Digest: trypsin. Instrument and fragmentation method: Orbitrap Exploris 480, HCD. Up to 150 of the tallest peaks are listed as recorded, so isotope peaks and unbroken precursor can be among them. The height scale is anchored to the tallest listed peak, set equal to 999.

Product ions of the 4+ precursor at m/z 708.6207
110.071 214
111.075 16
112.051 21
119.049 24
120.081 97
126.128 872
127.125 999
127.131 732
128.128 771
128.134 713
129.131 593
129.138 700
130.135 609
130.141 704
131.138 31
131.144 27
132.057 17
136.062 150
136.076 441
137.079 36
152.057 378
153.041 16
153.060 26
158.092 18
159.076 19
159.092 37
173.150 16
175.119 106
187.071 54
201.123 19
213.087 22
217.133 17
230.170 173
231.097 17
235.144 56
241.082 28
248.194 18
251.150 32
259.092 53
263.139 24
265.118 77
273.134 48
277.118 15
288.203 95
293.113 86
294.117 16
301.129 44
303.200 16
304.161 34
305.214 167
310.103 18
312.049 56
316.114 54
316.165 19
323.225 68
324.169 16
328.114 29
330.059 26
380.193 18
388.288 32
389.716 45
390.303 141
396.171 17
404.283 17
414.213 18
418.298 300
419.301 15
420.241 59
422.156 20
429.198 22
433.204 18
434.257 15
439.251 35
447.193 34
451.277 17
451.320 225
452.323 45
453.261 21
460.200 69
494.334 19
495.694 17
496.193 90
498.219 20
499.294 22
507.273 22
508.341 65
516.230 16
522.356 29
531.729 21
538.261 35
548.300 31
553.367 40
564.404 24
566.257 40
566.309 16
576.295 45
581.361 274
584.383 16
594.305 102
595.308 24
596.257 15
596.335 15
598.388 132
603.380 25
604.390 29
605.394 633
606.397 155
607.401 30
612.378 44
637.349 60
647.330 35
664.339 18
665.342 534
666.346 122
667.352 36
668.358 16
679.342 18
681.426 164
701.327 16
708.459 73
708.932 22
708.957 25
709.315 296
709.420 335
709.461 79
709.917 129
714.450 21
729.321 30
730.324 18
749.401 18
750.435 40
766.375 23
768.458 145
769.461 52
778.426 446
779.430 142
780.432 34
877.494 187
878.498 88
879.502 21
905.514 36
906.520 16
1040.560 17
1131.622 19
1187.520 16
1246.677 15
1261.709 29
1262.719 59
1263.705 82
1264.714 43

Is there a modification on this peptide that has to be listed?
Yes - a TMTpro tag on the N-terminus and a TMTpro tag on K20.

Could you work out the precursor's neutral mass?
Applying (m/z − 1.00728) × 4 yields 2830.454 Da.

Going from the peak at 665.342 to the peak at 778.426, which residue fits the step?
They sit 113.084 apart, and that matches leucine or isoleucine (L/I) (residue mass 113.084).

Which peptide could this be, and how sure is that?
(+304.21)-DSSAIVYEESLGEEIHYPGK(+304.21) [confident]

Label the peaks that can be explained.
mz,ion
110.071,imm. H
111.075,imm. H+i
126.128,tag reporter
127.125,tag reporter
127.131,tag reporter
128.128,tag reporter
128.134,tag reporter
129.131,tag reporter
129.138,tag reporter
130.135,tag reporter
130.141,tag reporter
131.138,tag reporter
131.144,tag reporter
136.076,imm. Y
137.079,imm. Y+i
159.076,internal SA
187.071,internal GE
201.123,internal SL
231.097,internal EE-CO
235.144,internal VY-CO
241.082,internal EE-H2O
251.150,internal IH
259.092,internal EE
263.139,internal VY
265.118,internal YE-CO
273.134,internal HY-CO
293.113,internal YE
294.117,internal YE+i
301.129,internal HY
303.200,y3^2
305.214,cleaved tag
316.114,internal GEE
380.193,internal EIH
414.213,internal IHY
420.241,b1
422.156,internal YEE
429.198,internal LGEE
451.320,y1
452.323,y1+i
453.261,y5^2
507.273,b2
508.341,y2
566.309,a3
576.295,b3-H2O
594.305,b3
595.308,b3+i
605.394,y3
606.397,y3+i
607.401,y3+2i
637.349,a4
647.330,b4-H2O
665.342,b4
666.346,b4+i
667.352,b4+2i
668.358,b4+3i
750.435,a5
768.458,y4
769.461,y4+i
778.426,b5
779.430,b5+i
780.432,b5+2i
877.494,b6
878.498,b6+i
879.502,b6+2i
905.514,y5
906.520,y5+i
1040.560,b7

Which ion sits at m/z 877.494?
You are looking at b6 at m/z 877.494, which corresponds to the first 6 residues (DSSAIV), charge 1+.